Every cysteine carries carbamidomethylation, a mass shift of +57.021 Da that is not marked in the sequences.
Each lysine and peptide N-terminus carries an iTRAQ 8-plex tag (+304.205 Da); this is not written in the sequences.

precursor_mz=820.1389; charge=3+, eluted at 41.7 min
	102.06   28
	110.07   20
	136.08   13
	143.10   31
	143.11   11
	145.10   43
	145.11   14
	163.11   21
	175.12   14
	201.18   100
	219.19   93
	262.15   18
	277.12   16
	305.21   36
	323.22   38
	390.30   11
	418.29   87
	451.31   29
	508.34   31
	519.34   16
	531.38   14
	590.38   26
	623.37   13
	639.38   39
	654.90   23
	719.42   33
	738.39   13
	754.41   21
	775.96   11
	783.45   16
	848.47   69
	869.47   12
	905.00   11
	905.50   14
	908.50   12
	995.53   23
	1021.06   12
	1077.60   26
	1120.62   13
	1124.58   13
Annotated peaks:
  102.06 imm E
  305.21 cleaved tag
  390.30 a1
  418.29 b1
  451.31 y1
  508.34 y2
  531.38 b2
  590.38 b5++
  623.37 y3
  654.90 b6++
  738.39 y4
  775.96 b8++
  908.50 y6
  1021.06 y13++
Ranked matches:
1. IISKEEIEGLDDGK (0.99)
Mods: only the fixed ones | Chemical formula: C87[13C]21H184N25[15N]3O35 | Precursor mass error: -5.9 ppm | Matched intensity: 32% | Backbone bonds with an ion: 9 of 13 | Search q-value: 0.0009 | Source protein: non-specific serine/threonine protein kinase (C7M84_023634, A0A3R7MJ93) | Position in protein: 205-218 | Organism: Penaeus vannamei | Measured neutral mass: 2457.395 Da

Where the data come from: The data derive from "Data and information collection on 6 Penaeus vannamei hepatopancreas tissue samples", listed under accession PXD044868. organism=Penaeus vannamei. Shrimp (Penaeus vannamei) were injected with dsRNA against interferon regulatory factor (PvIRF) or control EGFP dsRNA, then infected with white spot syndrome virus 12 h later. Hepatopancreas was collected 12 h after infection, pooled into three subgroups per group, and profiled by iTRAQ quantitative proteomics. Recorded for this sample: material: hepatopancreas; treatment: white spot syndrome virus infection; time: 12 h post infection. Protein digestion was performed with trypsin. The instrument in this experiment was Q Exactive HF.